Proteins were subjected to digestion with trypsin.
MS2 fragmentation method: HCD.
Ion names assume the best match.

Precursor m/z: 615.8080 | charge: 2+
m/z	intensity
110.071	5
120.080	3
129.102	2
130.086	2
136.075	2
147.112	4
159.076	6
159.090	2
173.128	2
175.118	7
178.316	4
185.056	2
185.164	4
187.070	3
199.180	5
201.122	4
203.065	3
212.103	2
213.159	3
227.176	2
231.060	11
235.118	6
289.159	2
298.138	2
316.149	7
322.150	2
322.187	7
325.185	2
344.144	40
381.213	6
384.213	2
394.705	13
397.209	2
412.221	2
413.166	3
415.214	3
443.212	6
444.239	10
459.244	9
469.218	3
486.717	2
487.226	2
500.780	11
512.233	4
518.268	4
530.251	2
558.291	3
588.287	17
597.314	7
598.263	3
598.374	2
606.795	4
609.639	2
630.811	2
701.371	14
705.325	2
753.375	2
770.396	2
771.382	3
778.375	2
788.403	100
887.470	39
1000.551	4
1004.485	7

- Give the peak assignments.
  y(1) +R = 175.118 | y(2) +F = 322.187 | y(3) +H = 459.244 | y(4) +E = 588.287 | y(5) +I = 701.371 | y(6) +S = 788.403 | y(6)++ = 394.705 | y(7) +V = 887.470 | y(7)++ = 444.239 | y(8) +L = 1000.551 | y(8)++ = 500.780 | y(9)++ +D = 558.291 | b(2) +DD = 231.060 | b(3) +L = 344.144 | b(4) +V = 443.212 | y(6)-H2O = 770.396 | y(6)-NH3 = 771.382 | b(5)-H2O = 512.233 | a(2) = 203.065 | a(3) = 316.149 | a(4) = 415.214 | int. SI-CO = 173.128 | int. LV-CO = 185.164 | int. SI = 201.122 | int. LV = 213.159 | H immonium = 110.071 | F immonium = 120.080

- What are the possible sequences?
  DDLVSIEHFR (99%)